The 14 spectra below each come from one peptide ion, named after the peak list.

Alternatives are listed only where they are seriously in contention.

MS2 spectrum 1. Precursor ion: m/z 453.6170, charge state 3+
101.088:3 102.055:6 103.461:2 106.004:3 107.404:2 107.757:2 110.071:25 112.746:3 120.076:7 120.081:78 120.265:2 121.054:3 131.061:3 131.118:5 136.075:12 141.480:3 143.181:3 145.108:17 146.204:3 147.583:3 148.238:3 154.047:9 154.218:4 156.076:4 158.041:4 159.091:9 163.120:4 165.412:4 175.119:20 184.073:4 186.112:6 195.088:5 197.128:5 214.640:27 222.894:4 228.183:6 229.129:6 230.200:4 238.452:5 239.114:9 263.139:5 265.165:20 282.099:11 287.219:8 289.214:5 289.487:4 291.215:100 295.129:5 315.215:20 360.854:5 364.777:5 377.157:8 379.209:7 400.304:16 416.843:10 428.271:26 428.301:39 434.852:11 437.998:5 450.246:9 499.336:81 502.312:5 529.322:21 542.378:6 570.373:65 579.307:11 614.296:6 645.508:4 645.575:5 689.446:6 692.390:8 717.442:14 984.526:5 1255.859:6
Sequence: (+144.10)-GILAAFLTHK(+144.10)
ID confidence: confident
Ions assigned: imm(H) = 110.071; imm(F) = 120.081; intact tag = 145.108; y2++ = 214.640; int TH = 239.114; y3++ = 265.165; a2 = 287.219; y1 = 291.215; b2 = 315.215; a3 = 400.304; y2 = 428.271; b3 = 428.301; b4 = 499.336; y3 = 529.322; a5 = 542.378; b5 = 570.373; a6 = 689.446; b6 = 717.442

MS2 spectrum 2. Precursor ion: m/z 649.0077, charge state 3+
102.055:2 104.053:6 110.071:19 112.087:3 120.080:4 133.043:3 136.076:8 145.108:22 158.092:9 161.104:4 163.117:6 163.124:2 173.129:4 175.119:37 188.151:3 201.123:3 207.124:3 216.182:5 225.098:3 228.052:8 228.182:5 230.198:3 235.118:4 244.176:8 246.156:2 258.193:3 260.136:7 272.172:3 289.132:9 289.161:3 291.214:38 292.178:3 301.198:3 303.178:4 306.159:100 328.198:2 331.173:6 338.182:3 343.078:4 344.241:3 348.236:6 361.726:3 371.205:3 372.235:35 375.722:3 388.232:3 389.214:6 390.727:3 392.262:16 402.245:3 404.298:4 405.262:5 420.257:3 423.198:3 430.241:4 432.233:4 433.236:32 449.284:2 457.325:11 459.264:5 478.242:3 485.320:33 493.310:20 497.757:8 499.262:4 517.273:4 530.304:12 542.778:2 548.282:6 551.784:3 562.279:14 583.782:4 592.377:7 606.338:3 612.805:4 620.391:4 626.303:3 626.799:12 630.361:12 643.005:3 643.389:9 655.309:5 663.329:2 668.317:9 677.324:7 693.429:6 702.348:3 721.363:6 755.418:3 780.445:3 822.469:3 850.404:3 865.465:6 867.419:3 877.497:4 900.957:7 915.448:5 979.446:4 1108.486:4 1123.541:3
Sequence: (+144.10)-GEFK(+144.10)DEEETVTTK(+144.10)
ID confidence: confident
Ions assigned: imm(E) = 102.055; imm(F) = 120.080; intact tag = 145.108; y1 = 291.214; a2 = 303.178; b2 = 331.173; b4++ = 375.722; y2 = 392.262; b5++ = 433.236; b3 = 478.242; y3 = 493.310; b6++ = 497.757; int K(+144.10)DE-H2O = 499.262; int K(+144.10)DE = 517.273; b7++ = 562.279; y4 = 592.377; b8++ = 626.799; parent-H2O+++ = 643.005; b9-H2O++ = 668.317; b9++ = 677.324; y5 = 693.429; y6 = 822.469; b5 = 865.465; b7 = 1123.541

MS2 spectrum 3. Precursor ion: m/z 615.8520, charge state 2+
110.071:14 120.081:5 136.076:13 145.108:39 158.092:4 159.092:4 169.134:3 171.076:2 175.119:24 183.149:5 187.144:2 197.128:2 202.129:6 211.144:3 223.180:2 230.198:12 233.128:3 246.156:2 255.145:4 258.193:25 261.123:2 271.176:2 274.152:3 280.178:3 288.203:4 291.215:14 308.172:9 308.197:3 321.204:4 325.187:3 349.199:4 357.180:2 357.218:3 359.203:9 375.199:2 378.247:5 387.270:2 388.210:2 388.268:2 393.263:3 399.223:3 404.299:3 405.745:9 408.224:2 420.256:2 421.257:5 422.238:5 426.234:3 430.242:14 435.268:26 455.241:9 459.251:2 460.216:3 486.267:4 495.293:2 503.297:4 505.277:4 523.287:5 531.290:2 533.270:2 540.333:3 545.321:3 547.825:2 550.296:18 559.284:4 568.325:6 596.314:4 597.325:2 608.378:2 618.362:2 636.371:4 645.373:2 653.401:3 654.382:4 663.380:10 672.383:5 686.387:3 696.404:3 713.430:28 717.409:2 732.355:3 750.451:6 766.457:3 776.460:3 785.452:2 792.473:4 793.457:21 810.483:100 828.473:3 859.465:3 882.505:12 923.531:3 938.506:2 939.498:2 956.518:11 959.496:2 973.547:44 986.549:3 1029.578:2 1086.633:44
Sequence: (+144.10)-GFPVVLDSPR
ID confidence: probable
Ions assigned: imm(F) = 120.081; intact tag = 145.108; y1-NH3 = 158.092; y1 = 175.119; b1 = 202.129; y2-NH3 = 255.145; a2 = 321.204; b2 = 349.199; y3 = 359.203; b4 = 545.321; y6 = 686.387; y7 = 785.452; y8 = 882.505; y9 = 1029.578

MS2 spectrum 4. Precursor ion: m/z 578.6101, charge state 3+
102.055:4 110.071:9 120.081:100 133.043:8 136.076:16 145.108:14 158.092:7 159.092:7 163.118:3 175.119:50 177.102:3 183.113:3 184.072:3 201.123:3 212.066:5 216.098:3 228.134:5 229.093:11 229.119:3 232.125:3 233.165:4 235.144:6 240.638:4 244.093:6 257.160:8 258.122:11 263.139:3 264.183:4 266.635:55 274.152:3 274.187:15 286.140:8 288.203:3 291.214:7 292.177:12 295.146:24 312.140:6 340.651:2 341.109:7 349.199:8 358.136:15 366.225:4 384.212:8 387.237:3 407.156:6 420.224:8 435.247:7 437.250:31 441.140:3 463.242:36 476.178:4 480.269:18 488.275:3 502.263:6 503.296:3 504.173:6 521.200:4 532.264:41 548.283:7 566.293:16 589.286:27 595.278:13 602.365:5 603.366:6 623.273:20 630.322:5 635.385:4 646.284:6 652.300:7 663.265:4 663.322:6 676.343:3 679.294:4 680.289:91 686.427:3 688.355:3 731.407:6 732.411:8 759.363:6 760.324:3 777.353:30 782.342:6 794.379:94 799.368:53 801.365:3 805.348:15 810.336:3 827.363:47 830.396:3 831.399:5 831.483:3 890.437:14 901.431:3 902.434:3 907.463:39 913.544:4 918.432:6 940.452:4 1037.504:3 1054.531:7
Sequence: (+144.10)-FGNC(+57.02)GFINNEYVR
ID confidence: confident
Ions assigned: imm(E) = 102.055; imm(F) = 120.081; imm(C(cam)) = 133.043; imm(Y) = 136.076; intact tag = 145.108; y1-NH3 = 158.092; y1 = 175.119; int NE-CO = 216.098; int IN = 228.134; int NN = 229.093; int YV-CO = 235.144; int NE = 244.093; y2-NH3 = 257.160; int YV = 263.139; a1 = 264.183; y2 = 274.187; b1 = 292.177; b2 = 349.199; int NNE = 358.136; int NEY = 407.156; y3-NH3 = 420.224; a3 = 435.247; y3 = 437.250; b3 = 463.242; int NNEY = 521.200; y4-H2O = 548.283; y4 = 566.293; a4 = 595.278; b4 = 623.273; a5 = 652.300; b5-NH3 = 663.265; b5 = 680.289; y6-NH3 = 777.353; y6 = 794.379; a6 = 799.368; b6-NH3 = 810.336; b6 = 827.363; y7-NH3 = 890.437; y7 = 907.463; b7 = 940.452; y8-NH3 = 1037.504; y8 = 1054.531

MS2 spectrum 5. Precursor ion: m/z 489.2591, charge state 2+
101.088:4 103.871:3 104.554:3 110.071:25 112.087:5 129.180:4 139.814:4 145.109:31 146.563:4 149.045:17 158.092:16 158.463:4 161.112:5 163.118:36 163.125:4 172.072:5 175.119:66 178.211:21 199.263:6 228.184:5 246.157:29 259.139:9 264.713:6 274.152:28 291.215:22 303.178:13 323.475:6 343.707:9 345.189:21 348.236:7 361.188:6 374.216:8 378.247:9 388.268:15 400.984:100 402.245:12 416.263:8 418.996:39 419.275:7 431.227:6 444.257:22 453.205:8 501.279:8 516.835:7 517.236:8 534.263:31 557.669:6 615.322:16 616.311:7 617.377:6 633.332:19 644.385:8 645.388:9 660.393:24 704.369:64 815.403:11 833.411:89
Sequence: (+144.10)-EAVGNSTR
ID confidence: confident
Ions assigned: imm(R-NH3) = 112.087; intact tag = 145.109; y1-NH3 = 158.092; y1 = 175.119; a1 = 246.157; y2-NH3 = 259.139; b1 = 274.152; b2 = 345.189; a3 = 416.263; b3 = 444.257; b4 = 501.279; y5-NH3 = 517.236; y5 = 534.263; b5 = 615.322; y6-NH3 = 616.311; y6 = 633.332; y7 = 704.369

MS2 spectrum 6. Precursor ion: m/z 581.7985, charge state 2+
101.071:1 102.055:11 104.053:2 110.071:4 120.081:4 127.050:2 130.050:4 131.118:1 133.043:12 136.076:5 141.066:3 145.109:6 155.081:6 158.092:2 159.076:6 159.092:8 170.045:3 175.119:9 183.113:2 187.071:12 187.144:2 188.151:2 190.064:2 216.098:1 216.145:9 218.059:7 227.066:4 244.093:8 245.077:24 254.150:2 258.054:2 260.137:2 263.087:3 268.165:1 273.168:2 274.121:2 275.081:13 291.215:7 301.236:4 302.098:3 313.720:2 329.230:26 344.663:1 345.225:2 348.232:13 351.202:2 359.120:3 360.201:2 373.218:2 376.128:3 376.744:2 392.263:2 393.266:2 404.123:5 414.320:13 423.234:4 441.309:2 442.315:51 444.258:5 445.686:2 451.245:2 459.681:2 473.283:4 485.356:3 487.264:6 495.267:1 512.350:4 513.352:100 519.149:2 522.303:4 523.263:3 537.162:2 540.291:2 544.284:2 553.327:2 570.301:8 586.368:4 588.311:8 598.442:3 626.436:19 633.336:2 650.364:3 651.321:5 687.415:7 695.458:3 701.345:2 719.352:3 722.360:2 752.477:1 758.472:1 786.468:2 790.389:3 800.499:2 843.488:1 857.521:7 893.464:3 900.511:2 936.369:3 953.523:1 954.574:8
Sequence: (+144.10)-ALLALC(+57.02)GGED
ID confidence: confident
Ions assigned: imm(E) = 102.055; imm(C(cam)) = 133.043; intact tag = 145.109; int GE-CO = 159.076; int GE = 187.071; a1 = 188.151; int C(+57.02)G-CO = 190.064; b1 = 216.145; int C(+57.02)G = 218.059; int GGE = 244.093; y2-H2O = 245.077; y2 = 263.087; int LC(+57.02) = 274.121; int C(+57.02)GG = 275.081; a2 = 301.236; y3-H2O = 302.098; b2 = 329.230; y4-H2O = 359.120; int C(+57.02)GGE = 404.123; a3 = 414.320; b3 = 442.315; a4 = 485.356; b4 = 513.352; y5-H2O = 519.149; y5 = 537.162; a5 = 598.442; b5 = 626.436; a6 = 758.472; b6 = 786.468; b7 = 843.488; b8 = 900.511

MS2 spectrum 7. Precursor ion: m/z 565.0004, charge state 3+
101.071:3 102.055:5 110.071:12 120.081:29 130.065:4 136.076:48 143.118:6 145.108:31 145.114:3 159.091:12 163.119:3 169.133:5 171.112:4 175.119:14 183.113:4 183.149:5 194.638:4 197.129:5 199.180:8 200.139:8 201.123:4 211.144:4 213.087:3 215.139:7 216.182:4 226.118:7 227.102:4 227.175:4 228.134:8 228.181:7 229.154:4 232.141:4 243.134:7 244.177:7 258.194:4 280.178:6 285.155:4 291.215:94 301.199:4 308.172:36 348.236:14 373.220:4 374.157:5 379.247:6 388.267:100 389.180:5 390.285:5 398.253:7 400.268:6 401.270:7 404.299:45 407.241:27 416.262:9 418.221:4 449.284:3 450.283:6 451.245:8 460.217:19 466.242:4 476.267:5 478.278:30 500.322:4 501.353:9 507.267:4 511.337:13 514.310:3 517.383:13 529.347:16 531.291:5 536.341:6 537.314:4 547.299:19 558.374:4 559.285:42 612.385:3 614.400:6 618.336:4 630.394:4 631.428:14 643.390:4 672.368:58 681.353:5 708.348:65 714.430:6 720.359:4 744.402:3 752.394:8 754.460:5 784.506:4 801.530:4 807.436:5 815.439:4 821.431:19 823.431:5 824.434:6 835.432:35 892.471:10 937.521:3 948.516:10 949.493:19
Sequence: (+144.10)-VYWDLAGLNLIK(+144.10)
ID confidence: confident
Ions assigned: imm(Y) = 136.076; intact tag = 145.108; imm(W) = 159.091; a1 = 216.182; b1 = 244.177; int GLN = 285.155; y1 = 291.215; a2 = 379.247; y6++ = 401.270; y2 = 404.299; b2 = 407.241; y3 = 517.383; y4-NH3 = 614.400; y4 = 631.428; b4 = 708.348; y6-NH3 = 784.506; y6 = 801.530; b5 = 821.431; b6 = 892.471; b7 = 949.493

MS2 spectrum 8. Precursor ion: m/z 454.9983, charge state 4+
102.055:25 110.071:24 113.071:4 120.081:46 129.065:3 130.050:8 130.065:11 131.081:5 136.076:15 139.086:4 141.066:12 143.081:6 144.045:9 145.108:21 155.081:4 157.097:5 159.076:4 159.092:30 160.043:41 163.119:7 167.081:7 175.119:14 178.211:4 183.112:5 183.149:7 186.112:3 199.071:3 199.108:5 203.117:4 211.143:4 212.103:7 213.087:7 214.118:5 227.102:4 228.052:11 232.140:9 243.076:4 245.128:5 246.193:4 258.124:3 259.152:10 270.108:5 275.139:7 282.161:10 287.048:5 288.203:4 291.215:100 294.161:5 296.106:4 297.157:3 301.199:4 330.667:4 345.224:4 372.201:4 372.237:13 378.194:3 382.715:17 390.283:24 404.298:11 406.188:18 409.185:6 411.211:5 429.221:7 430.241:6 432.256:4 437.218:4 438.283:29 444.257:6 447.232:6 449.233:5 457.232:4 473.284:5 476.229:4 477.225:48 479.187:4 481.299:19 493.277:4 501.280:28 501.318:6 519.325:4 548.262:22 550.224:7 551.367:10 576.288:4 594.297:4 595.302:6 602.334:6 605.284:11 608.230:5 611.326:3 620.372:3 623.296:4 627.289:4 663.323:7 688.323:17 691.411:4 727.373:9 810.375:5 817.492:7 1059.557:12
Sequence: (+144.10)-NLEPEWAAAATEVK(+144.10)
ID confidence: confident
Ions assigned: imm(E) = 102.055; intact tag = 145.108; imm(W) = 159.092; int AAA = 214.118; b1 = 259.152; y1 = 291.215; b2 = 372.237; y2 = 390.283; a3 = 473.284; b3 = 501.280; y3-H2O = 501.318; y3 = 519.325; y4 = 620.372; y5 = 691.411; b5 = 727.373

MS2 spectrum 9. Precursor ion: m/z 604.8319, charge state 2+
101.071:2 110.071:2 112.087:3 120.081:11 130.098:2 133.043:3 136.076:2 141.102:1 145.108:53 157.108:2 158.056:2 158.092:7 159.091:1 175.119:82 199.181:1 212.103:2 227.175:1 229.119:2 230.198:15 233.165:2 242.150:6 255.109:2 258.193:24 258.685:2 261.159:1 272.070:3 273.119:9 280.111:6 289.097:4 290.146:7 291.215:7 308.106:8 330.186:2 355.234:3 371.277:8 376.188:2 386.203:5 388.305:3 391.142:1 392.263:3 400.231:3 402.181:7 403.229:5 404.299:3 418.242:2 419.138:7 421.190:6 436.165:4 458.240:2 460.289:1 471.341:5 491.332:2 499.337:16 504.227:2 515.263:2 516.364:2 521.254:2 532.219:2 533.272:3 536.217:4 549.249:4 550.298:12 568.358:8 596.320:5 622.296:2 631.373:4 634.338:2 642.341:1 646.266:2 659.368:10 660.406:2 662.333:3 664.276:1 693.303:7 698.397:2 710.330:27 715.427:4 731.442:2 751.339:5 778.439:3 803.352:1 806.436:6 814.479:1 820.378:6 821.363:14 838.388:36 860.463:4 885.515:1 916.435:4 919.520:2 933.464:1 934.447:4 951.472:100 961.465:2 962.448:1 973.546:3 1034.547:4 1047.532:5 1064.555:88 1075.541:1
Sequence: (+144.10)-ILQC(+57.02)FLDR
ID confidence: confident
Ions assigned: imm(Q) = 101.071; imm(R-NH3) = 112.087; imm(F) = 120.081; imm(C(cam)) = 133.043; intact tag = 145.108; y1-H2O = 157.108; y1-NH3 = 158.092; y1 = 175.119; int LD = 229.119; a1 = 230.198; int FL-CO = 233.165; int LQ = 242.150; b1 = 258.193; int FL = 261.159; y2-NH3 = 273.119; int C(+57.02)F-CO = 280.111; int QC(+57.02) = 289.097; y2 = 290.146; int C(+57.02)F = 308.106; b2 = 371.277; int FLD = 376.188; y3-NH3 = 386.203; int LQC(+57.02) = 402.181; y3 = 403.229; int C(+57.02)FL = 421.190; int QC(+57.02)F = 436.165; a3 = 471.341; b3 = 499.337; y4-NH3 = 533.272; int C(+57.02)FLD = 536.217; int LQC(+57.02)F = 549.249; y4 = 550.298; parent-NH3++ = 596.320; a4 = 631.373; b4-NH3 = 642.341; b4 = 659.368; y5-NH3 = 693.303; y5 = 710.330; a5 = 778.439; b5 = 806.436; y6-H2O = 820.378; y6-NH3 = 821.363; y6 = 838.388; b6 = 919.520; y7-H2O = 933.464; y7-NH3 = 934.447; y7 = 951.472; b7 = 1034.547

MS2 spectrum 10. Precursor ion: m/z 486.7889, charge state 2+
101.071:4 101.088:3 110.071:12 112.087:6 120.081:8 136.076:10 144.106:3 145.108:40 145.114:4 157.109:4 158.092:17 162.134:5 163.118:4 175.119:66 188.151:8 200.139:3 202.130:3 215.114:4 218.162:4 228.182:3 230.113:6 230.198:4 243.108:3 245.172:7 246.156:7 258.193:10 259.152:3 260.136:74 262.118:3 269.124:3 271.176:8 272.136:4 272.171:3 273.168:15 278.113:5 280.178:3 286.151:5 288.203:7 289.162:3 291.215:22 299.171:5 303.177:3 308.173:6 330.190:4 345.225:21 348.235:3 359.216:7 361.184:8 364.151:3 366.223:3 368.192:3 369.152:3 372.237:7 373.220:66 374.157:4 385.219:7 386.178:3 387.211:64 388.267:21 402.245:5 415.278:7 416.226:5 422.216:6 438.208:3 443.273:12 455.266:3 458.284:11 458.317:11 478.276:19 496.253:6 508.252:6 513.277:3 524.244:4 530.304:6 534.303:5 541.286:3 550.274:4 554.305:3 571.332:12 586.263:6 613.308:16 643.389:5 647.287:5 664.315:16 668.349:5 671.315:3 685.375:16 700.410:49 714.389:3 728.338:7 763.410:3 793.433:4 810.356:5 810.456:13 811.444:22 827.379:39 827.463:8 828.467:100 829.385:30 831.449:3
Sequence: (+144.10)-QGLQNLR
ID confidence: confident
Ions assigned: imm(Q) = 101.071; imm(R-NH3) = 112.087; intact tag = 145.108; y1-H2O = 157.109; y1-NH3 = 158.092; y1 = 175.119; a1 = 245.172; y2-NH3 = 271.176; b1 = 273.168; y2 = 288.203; int GLQ = 299.171; b2 = 330.190; y3-NH3 = 385.219; y3 = 402.245; a3 = 415.278; b3 = 443.273; parent-NH3++ = 478.276; y4-NH3 = 513.277; y4 = 530.304; b4-NH3 = 554.305; b4 = 571.332; y5 = 643.389; b5-NH3 = 668.349; b5 = 685.375; y6 = 700.410

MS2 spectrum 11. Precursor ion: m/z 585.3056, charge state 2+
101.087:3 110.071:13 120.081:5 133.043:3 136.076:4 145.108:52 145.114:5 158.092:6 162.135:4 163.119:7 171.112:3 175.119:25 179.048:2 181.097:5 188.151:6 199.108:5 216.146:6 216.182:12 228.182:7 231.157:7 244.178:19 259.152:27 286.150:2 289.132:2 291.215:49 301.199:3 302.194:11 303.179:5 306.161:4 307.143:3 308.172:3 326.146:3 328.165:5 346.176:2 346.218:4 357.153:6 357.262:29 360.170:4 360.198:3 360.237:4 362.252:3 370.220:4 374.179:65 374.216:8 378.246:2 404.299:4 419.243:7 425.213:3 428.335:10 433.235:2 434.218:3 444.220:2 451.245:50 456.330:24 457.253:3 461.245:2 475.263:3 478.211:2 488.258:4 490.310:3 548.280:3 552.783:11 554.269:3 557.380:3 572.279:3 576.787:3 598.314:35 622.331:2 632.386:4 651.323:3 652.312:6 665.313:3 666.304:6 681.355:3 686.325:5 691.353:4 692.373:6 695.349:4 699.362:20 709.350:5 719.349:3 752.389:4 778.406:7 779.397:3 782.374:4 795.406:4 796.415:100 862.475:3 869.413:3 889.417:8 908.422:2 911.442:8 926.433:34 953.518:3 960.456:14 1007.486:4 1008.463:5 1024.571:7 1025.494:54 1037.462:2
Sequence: (+144.10)-VGSSFSTGQR
ID confidence: confident
Ions assigned: imm(F) = 120.081; intact tag = 145.108; y1-NH3 = 158.092; y1 = 175.119; a1 = 216.182; b1 = 244.178; y2-NH3 = 286.150; b2 = 301.199; y2 = 303.179; y3 = 360.198; a3 = 360.237; b3-H2O = 370.220; y4-NH3 = 444.220; b4-H2O = 457.253; y4 = 461.245; b4 = 475.263; y5 = 548.280; parent-NH3++ = 576.787; b5 = 622.331; b6-H2O = 691.353; y6 = 695.349; y7 = 782.374; y8 = 869.413; y9-H2O = 908.422; y9 = 926.433

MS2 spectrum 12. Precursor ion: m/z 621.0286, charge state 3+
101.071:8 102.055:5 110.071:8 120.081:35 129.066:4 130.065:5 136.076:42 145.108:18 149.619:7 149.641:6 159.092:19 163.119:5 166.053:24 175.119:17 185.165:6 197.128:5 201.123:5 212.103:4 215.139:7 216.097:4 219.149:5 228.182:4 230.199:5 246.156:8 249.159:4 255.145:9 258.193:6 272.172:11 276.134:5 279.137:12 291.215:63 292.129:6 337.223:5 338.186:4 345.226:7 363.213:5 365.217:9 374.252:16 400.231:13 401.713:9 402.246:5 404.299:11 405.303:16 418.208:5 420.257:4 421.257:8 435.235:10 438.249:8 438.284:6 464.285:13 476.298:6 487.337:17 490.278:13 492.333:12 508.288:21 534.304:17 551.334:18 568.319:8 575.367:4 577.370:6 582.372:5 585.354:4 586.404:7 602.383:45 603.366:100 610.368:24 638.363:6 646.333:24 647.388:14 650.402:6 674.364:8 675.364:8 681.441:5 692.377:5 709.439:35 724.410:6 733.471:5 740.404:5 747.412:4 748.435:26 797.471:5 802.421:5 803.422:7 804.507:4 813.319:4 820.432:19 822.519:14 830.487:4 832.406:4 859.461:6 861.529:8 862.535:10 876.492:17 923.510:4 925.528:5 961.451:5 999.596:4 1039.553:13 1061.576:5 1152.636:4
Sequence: (+144.10)-TPGPIVIYQTLVYPR
ID confidence: confident
Ions assigned: imm(Q) = 101.071; imm(Y) = 136.076; intact tag = 145.108; y1 = 175.119; b1 = 246.156; y2-NH3 = 255.145; y2 = 272.172; int PGPI = 365.217; b3 = 400.231; y3-NH3 = 418.208; y3 = 435.235; int PGPIV = 464.285; y4 = 534.304; int PGPIVI = 577.370; a5 = 582.372; b5 = 610.368; y5 = 647.388; a6 = 681.441; b6 = 709.439; y6 = 748.435; b7-H2O = 804.507; b7 = 822.519; y7-NH3 = 859.461; y7 = 876.492; y8 = 1039.553; y9 = 1152.636

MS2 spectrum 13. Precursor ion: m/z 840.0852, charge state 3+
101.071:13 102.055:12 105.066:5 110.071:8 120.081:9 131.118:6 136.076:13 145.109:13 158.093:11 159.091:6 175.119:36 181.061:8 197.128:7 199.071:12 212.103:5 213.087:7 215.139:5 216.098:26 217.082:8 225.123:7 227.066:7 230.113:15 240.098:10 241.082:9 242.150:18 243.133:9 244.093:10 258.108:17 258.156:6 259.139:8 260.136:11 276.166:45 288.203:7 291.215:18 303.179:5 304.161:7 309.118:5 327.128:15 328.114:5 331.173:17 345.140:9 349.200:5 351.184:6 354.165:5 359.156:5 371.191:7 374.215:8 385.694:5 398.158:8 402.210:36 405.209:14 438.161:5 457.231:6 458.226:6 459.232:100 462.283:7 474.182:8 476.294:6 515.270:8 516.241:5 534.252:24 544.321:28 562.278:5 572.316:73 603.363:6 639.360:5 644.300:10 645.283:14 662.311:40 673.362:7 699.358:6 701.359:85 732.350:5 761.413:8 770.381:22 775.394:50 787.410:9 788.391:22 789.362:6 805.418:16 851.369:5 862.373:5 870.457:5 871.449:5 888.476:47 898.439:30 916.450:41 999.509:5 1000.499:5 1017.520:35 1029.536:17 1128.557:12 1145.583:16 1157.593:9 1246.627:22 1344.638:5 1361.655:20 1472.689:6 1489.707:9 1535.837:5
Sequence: (+144.10)-DAAGLESQLQDTQELLQEETR
ID confidence: confident
Ions assigned: imm(Q) = 101.071; imm(E) = 102.055; intact tag = 145.109; y1-NH3 = 158.093; y1 = 175.119; int ES-H2O = 199.071; int TQ-H2O = 212.103; int LE-CO = 215.139; int SQ = 216.098; int ES = 217.082; int LE-H2O = 225.123; int TQ = 230.113; int QE-H2O = 240.098; int QL = 242.150; int LE = 243.133; int QD = 244.093; int QE = 258.108; y2-H2O = 258.156; y2-NH3 = 259.139; b1 = 260.136; y2 = 276.166; a2 = 303.179; int ESQ-H2O = 327.128; b2 = 331.173; int ESQ = 345.140; int TQE = 359.156; int QEL = 371.191; a3 = 374.215; b3 = 402.210; y3 = 405.209; int LESQ = 458.226; b4 = 459.232; int DTQE = 474.182; y4-H2O = 516.241; y4 = 534.252; a5 = 544.321; b5 = 572.316; y5-H2O = 644.300; y5-NH3 = 645.283; y5 = 662.311; a6 = 673.362; b6 = 701.359; b7-H2O = 770.381; y6 = 775.394; b7 = 788.391; y7-NH3 = 871.449; y7 = 888.476; b8-H2O = 898.439; b8 = 916.450; y8-H2O = 999.509; y8-NH3 = 1000.499; y8 = 1017.520; b9 = 1029.536; y9-NH3 = 1128.557; y9 = 1145.583; b10 = 1157.593; y10 = 1246.627; y11-NH3 = 1344.638; y11 = 1361.655; y12-NH3 = 1472.689; y12 = 1489.707

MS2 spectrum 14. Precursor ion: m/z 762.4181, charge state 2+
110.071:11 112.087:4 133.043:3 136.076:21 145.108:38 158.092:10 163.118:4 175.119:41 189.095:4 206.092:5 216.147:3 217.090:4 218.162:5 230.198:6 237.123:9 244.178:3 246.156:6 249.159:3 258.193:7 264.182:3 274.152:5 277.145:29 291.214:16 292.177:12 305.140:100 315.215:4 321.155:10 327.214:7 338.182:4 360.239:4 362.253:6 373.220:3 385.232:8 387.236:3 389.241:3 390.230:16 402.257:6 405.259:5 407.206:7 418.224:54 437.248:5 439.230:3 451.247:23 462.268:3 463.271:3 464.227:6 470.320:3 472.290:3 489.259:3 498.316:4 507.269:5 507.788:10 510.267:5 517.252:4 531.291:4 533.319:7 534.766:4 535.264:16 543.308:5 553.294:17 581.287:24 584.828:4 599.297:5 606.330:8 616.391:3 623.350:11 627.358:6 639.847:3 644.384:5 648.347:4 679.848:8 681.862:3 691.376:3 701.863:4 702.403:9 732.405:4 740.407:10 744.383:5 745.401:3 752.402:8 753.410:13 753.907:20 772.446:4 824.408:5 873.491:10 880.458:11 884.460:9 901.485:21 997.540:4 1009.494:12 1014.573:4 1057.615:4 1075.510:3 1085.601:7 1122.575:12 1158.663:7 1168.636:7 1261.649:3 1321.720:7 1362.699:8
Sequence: (+144.10)-TRLEQEIATYR
ID confidence: confident
Ions assigned: imm(R-NH3) = 112.087; imm(Y) = 136.076; intact tag = 145.108; y1-NH3 = 158.092; y1 = 175.119; a1 = 218.162; b1 = 246.156; y2-NH3 = 321.155; y2 = 338.182; b2-NH3 = 385.232; b2 = 402.257; y3 = 439.230; b6++ = 451.247; b3-NH3 = 498.316; b7++ = 507.788; y4 = 510.267; b8++ = 543.308; b9-H2O++ = 584.828; y5-NH3 = 606.330; a4 = 616.391; y5 = 623.350; b4-NH3 = 627.358; y10++ = 639.847; b4 = 644.384; y6 = 752.402; parent-H2O++ = 753.410; parent-NH3++ = 753.907; b5 = 772.446; a6 = 873.491; y7 = 880.458; b6-NH3 = 884.460; b6 = 901.485; b7-NH3 = 997.540; y8 = 1009.494; b7 = 1014.573; a8 = 1057.615; b8 = 1085.601; y9 = 1122.575; b9-H2O = 1168.636; y10-NH3 = 1261.649

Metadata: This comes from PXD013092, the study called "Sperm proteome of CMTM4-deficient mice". The sample is from Mus musculus. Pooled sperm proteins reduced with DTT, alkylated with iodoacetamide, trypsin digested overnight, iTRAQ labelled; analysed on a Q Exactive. Conditions of this sample: material: sperm; itraq mix: Cmtm4 knockout and wild type. Protease: trypsin. Tandem mass spectra were obtained on Q Exactive.